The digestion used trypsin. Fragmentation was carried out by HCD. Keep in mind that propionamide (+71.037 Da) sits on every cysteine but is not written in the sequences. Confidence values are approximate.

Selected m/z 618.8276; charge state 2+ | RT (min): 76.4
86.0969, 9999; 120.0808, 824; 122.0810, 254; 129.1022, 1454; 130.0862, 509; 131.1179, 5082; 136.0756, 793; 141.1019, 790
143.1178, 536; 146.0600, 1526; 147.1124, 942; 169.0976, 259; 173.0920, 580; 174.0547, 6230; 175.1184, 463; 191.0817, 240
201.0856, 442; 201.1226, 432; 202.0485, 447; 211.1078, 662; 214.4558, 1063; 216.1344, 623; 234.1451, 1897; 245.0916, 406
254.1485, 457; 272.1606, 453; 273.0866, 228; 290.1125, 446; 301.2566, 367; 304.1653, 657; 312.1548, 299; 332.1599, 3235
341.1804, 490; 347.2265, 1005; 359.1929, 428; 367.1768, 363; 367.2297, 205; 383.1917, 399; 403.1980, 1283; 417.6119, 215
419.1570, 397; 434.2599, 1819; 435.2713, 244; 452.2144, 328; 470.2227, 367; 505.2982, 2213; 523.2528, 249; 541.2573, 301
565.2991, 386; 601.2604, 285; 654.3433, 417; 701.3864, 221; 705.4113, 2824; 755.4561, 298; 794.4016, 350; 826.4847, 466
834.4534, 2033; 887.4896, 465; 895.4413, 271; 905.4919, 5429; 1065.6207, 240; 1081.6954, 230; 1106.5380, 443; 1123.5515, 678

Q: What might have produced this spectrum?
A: LW[Dioxidation]AESIASISK
Confidence in the match: probable, 90%
Competing matches: n/a

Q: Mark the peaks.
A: imm. L/I = 86.0969, y1-18 = 129.1022, y1-17 = 130.0862, y1 = 147.1124, int. AE-28 = 173.0920, int. AE = 201.0856, int. SI = 201.1226, y2-18 = 216.1344, y2 = 234.1451, int. SIA-18 = 254.1485, int. SIA = 272.1606, int. W[Dioxidation]A = 290.1125, a2 = 304.1653, b2 = 332.1599, y3 = 347.2265, int. SIAS = 359.1929, b3 = 403.1980, int. W[Dioxidation]AE = 419.1570, y4 = 434.2599, y5 = 505.2982, b5-18 = 601.2604, y7 = 705.4113, y8 = 834.4534, y9-18 = 887.4896, y9 = 905.4919, y10-17 = 1106.5380, y10 = 1123.5515

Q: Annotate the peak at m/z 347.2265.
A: The peak at m/z 347.2265 comes from y3, that is, the last 3 residues (ISK), charge 1+.